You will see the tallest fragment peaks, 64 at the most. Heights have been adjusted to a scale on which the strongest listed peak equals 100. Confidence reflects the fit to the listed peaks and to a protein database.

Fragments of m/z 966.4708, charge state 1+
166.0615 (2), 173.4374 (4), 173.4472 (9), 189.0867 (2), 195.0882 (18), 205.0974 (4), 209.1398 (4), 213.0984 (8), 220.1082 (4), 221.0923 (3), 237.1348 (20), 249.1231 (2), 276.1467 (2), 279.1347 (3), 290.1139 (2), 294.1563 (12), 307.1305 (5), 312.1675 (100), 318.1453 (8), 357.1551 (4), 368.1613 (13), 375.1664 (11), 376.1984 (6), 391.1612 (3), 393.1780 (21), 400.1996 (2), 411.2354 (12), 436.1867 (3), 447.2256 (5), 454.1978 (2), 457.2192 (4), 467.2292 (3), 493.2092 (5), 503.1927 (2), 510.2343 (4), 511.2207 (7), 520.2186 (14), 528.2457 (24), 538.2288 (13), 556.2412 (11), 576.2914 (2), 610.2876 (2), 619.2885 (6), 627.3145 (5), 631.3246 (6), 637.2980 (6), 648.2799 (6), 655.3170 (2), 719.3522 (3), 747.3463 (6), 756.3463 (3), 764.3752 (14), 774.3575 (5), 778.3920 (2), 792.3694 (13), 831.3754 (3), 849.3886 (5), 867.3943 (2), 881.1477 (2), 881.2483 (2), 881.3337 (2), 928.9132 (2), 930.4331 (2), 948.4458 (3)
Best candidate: STFGYVHGV (99%)
Chemical formula: C45H63N11O13; Monoisotopic mass: 965.4607 Da; Mass error: +2.9 ppm; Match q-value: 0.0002; From protein: V-type proton ATPase catalytic subunit A (ATP6V1A, P38606); Residues: 16-24
Ion assignments: 312.1675 y3; 528.2457 a5; 393.1780 b4; 237.1348 internal-VH; 195.0882 internal-HG; 764.3752 a7; 368.1613 internal-FGY; 792.3694 b7; 538.2288 b5-H2O; 411.2354 y4; 294.1563 y3-H2O; 556.2412 b5; 375.1664 b4-H2O; 637.2980 b6-H2O; 631.3246 y6; 627.3145 a6; 774.3575 b7-H2O; 849.3886 b8; 209.1398 internal-VH-CO; 205.0974 internal-FG; 457.2192 internal-GYVH; 221.0923 internal-GY; 831.3754 b8-H2O; 467.2292 internal-FGYV; 400.1996 internal-YVH; 189.0867 b2; 778.3920 y7; 655.3170 b6; 249.1231 internal-TF

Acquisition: Sampled organism(s): Homo sapiens. The peptides were not produced by a protease digestion step. Acquired on Orbitrap Fusion.